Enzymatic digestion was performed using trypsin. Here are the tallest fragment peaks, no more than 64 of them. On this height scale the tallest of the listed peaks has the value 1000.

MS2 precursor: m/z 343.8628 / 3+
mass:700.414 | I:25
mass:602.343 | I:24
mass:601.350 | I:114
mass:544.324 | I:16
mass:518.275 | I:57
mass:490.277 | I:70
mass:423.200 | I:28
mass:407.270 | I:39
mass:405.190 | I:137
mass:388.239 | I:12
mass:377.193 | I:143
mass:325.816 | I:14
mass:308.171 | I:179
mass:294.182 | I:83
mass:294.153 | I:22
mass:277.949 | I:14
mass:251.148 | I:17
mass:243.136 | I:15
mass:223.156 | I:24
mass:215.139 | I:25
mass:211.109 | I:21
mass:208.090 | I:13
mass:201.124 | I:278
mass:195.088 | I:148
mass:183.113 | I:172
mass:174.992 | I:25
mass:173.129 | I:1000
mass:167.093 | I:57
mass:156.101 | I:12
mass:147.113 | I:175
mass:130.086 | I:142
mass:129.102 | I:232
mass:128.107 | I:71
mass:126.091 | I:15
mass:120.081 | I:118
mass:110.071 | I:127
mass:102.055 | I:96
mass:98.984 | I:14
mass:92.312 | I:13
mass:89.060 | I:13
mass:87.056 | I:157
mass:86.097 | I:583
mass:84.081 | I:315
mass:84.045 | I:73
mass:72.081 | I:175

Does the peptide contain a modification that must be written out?
Modifications to report: none.

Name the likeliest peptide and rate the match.
SLEVGHIFK 0.99

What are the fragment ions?
Imm-V at 72.081, Imm-E-H2O at 84.045, Imm-K-NH3 at 84.081, Imm-L/I at 86.097, Imm-E at 102.055, Imm-H at 110.071, Imm-F at 120.081, y1-H2O at 129.102, y1-NH3 at 130.086, y1 at 147.113, int GH-CO at 167.093, a2 at 173.129, b2-H2O at 183.113, int GH at 195.088, b2 at 201.124, int LE-CO at 215.139, int HI-CO at 223.156, int LE at 243.136, int HI at 251.148, y2 at 294.182, int GHI at 308.171, y3 at 407.270, int EVGH at 423.200, y4 at 544.324, y5 at 601.350, y6 at 700.414

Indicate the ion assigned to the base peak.
m/z: 173.129 | Ion: a2 | Description: the first 2 residues (SL), charge 1+, minus CO

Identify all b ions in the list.
b2.

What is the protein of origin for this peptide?
Proline--tRNA ligase (proS, P56124, Helicobacter pylori), residues 413 to 421.

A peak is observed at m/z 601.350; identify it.
The peak at m/z 601.350 belongs to y5, i.e. the last 5 residues (GHIFK), charge 1+.